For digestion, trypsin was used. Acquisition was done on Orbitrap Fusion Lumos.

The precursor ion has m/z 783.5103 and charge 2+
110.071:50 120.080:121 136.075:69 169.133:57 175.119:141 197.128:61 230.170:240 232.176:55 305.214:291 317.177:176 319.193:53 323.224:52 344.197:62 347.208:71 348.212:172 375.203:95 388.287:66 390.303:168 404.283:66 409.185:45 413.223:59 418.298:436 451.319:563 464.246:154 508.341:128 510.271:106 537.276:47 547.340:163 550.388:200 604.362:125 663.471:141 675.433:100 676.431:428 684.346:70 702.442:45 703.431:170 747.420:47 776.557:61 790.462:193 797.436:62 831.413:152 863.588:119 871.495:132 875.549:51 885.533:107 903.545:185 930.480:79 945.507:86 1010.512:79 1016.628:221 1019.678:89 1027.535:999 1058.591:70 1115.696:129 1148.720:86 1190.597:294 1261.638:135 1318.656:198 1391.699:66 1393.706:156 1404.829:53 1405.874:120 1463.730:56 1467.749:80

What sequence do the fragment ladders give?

Neutral mass 1565.006 Da (precursor m/z 783.5103, 2+).

We read the y series from the C-terminus, starting from water plus a proton (19.018):
y1 451.319: +432.301 = K(+304.21)
y2 550.388: +99.069 = V
y3 663.471: +113.083 = L/I
y4 776.557: +113.086 = L/I
y5 863.588: +87.031 = S
y 1019.678: +156.090 = possibly R, or G + V
y 1148.720: +129.042 = E
Taking the last y ion from MH+ leaves 417.29 = L/I with the terminal +304.21

b series (read from the N-terminus; start 1.007, a proton):
b1 418.298: +417.291 = L/I with the terminal +304.21
b2 547.340: +129.042 = E
b3 604.362: +57.022 = G
b4 703.431: +99.069 = V
b5 790.462: +87.031 = S
b6 903.545: +113.083 = L/I
b7 1016.628: +113.083 = L/I
b8 1115.696: +99.068 = V
Last b ion to MH+ minus water: 432.31 = K(+304.21)

Peptide matched to the spectrum: (+304.21)-IEGVSLLVK(+304.21), computed mass 1565.005 Da. The mass differences alone cannot distinguish L from I.

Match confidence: almost certain
Interpreted peaks: 305.214 is intact tag, 390.303 is a1, 418.298 is b1, 451.319 is y1, 547.340 is b2, 550.388 is y2, 604.362 is b3, 663.471 is y3, 675.433 is a4, 703.431 is b4, 776.557 is y4, 790.462 is b5, 863.588 is y5, 875.549 is a6, 885.533 is b6-H2O, 903.545 is b6, 1016.628 is b7, 1019.678 is y7, 1115.696 is b8, 1148.720 is y8